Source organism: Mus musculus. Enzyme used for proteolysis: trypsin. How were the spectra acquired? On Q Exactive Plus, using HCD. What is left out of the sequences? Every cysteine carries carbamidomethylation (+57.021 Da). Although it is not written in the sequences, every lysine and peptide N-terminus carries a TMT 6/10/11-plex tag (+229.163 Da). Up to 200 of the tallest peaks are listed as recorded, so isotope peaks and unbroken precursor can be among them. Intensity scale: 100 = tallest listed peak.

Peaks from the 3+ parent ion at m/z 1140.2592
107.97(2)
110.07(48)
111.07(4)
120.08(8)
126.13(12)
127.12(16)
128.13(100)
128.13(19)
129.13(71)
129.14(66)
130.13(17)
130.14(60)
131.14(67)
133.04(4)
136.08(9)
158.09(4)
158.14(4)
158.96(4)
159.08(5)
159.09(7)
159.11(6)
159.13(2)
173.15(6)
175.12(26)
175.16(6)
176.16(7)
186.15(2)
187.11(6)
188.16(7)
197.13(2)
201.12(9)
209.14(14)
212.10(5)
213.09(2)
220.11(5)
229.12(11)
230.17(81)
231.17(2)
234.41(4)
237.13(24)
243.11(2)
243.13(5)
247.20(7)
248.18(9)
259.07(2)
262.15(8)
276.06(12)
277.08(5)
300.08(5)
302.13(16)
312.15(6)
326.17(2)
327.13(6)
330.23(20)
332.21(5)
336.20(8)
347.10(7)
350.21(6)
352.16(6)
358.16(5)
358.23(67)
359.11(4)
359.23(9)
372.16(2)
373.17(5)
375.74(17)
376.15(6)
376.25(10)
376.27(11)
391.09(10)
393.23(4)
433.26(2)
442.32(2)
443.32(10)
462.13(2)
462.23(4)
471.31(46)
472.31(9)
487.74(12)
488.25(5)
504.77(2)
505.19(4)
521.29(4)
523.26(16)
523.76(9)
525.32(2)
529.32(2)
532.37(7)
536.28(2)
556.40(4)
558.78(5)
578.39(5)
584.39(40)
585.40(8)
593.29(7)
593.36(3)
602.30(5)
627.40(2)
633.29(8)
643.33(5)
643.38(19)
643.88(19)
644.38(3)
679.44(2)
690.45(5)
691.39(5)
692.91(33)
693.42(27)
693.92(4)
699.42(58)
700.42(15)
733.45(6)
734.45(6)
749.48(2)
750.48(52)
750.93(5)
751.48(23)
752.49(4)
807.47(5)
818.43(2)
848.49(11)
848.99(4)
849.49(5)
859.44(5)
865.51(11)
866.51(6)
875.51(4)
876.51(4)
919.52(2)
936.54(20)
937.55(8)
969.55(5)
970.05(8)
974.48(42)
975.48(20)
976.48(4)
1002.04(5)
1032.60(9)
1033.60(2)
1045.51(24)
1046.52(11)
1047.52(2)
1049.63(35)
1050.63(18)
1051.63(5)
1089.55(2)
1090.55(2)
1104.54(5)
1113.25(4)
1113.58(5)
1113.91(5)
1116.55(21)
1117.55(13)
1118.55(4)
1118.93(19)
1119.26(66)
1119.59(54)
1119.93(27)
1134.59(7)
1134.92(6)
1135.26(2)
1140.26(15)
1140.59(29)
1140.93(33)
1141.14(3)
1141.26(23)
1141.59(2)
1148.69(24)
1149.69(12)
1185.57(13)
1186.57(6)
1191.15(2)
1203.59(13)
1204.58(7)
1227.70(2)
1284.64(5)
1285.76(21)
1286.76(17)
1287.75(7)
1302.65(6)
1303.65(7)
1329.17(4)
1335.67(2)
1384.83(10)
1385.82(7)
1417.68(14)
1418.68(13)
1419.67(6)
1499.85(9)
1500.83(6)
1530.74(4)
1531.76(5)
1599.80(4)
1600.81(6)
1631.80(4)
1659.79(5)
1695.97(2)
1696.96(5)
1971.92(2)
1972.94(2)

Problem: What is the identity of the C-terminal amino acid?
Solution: Arginine (R).

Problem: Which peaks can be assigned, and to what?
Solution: 110.07 is imm. H | 111.07 is imm. H iso1 | 120.08 is imm. F | 126.13 is reporter ion | 127.12 is reporter ion | 128.13 is reporter ion | 128.13 is reporter ion | 129.13 is reporter ion | 129.14 is reporter ion | 130.13 is reporter ion | 130.14 is reporter ion | 131.14 is reporter ion | 133.04 is imm. C(cam) | 158.09 is y1-NH3 | 159.08 is AS internal | 159.11 is SV-CO internal | 175.12 is y1 | 187.11 is SV internal | 201.12 is LD-CO internal | 209.14 is VH-CO internal | 229.12 is LD internal | 230.17 is tag ion | 231.17 is tag ion iso1 | 237.13 is VH internal | 243.13 is LE internal | 259.07 is EM(ox)-H2O internal | 276.06 is DC internal | 277.08 is EM(ox) internal | 302.13 is SVD internal | 330.23 is a1 | 336.20 is VHV internal | 347.10 is CDA internal | 350.21 is HVL internal | 352.16 is DVH internal | 358.16 is DLE internal | 358.23 is b1 | 359.23 is b1 iso1 | 373.17 is ASVD internal | 375.74 is y4++ | 376.15 is M(ox)ID internal | 376.25 is y4++ iso1 | 391.09 is DCD internal | 433.26 is y5++ | 443.32 is a2 | 462.13 is DCDA internal | 471.31 is b2 | 472.31 is b2 iso1 | 505.19 is DLEM(ox) internal | 525.32 is y7++ | 532.37 is y2 | 556.40 is a3 | 584.39 is b3 | 585.40 is b3 iso1 | 643.38 is y9++ | 643.88 is y9++ iso1 | 644.38 is y9++ iso2 | 679.44 is y3 | 691.39 is DAFK internal | 692.91 is y10++ | 693.42 is y10++ iso1 | 693.92 is y10++ iso2 | 699.42 is b4 | 700.42 is b4 iso1 | 733.45 is y4-NH3 | 734.45 is y4-NH3 iso1 | 750.48 is y4 | 751.48 is y4 iso1 | 752.49 is y4 iso2 | 848.49 is y5-NH3 | 849.49 is y5-NH3 iso1 | 859.44 is b5 | 865.51 is y5 | 866.51 is y5 iso1 | 919.52 is y6-NH3 | 936.54 is y6 | 937.55 is y6 iso1 | 974.48 is b6 | 975.48 is b6 iso1 | 976.48 is b6 iso2 | 1032.60 is y7-NH3 | 1033.60 is y7-NH3 iso1 | 1045.51 is b7 | 1046.52 is b7 iso1 | 1047.52 is b7 iso2 | 1049.63 is y7 | 1050.63 is y7 iso1 | 1051.63 is y7 iso2 | 1116.55 is b8 | 1117.55 is b8 iso1 | 1118.93 is parent-CH4SO+++ | 1119.26 is parent-CH4SO+++ iso1 | 1119.59 is parent-CH4SO+++ iso2 | 1119.93 is parent-CH4SO+++ iso3 | 1134.59 is parent-NH3+++ | 1134.92 is parent-NH3+++ iso1 | 1140.26 is parent+++ | 1140.59 is parent+++ iso1 | 1140.93 is parent+++ iso2 | 1141.26 is parent+++ iso3 | 1148.69 is y8 | 1149.69 is y8 iso1 | 1185.57 is b19++ | 1203.59 is b9 | 1204.58 is b9 iso1 | 1284.64 is b10-H2O | 1285.76 is y9 | 1286.76 is y9 iso1 | 1302.65 is b10 | 1303.65 is b10 iso1 | 1384.83 is y10 | 1417.68 is b11 | 1418.68 is b11 iso1 | 1419.67 is b11 iso2 | 1499.85 is y11 | 1695.97 is y13-CH4SO | 1696.96 is y13-CH4SO iso1

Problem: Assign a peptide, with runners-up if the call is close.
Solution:
1) QLLDCDAASVDLEM(ox)IDVHVLADAFKR, 0.99

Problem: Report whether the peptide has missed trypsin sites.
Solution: The chain stayed uncut after K25, which makes 1.